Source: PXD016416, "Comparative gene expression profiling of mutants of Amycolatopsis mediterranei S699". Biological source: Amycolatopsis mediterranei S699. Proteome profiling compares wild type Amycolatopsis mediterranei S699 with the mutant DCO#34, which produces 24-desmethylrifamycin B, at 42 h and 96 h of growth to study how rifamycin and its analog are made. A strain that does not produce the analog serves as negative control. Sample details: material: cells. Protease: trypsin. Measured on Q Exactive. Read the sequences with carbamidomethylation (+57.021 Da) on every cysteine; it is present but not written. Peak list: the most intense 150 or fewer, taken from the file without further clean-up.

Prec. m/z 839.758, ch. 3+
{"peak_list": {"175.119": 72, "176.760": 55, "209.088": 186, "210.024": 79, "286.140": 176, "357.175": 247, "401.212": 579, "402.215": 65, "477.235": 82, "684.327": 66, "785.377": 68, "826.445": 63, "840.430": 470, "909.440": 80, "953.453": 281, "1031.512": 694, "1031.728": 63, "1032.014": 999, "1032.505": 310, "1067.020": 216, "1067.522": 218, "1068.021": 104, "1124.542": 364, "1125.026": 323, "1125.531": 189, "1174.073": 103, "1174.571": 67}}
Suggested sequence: VAVDAPVEQSRPDTVPATPADPER, probability 0.90
PTMs: none
Formula: C107H173N31O39
Calculated monoisotopic mass: 2516.2507 Da
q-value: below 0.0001
Protein match: 5'-3' exonuclease (RAM_24810, A0A9R0UA96)
Position in protein: 267-290
Precursor neutral mass: 2516.252 Da
Residues whose order the peaks leave open: V1-A2, P6-V15, P16-A17, P19-D21, P22-E23
Ions assigned: 1032.014 [y19^2+ iso1], 1031.512 [y19^2+], 401.212 [y3], 1124.542 [y21^2+], 953.453 [y9], 357.175 [VEQ internal], 1067.522 [y20^2+ iso1], 1067.020 [y20^2+], 286.140 [AVD internal], 1068.021 [y20^2+ iso2], 1174.073 [y22^2+], 477.235 [y9^2+], 175.119 [y1], 785.377 [y7], 1174.571 [y22^2+ iso1], 684.327 [y6], 402.215 [y3 iso1]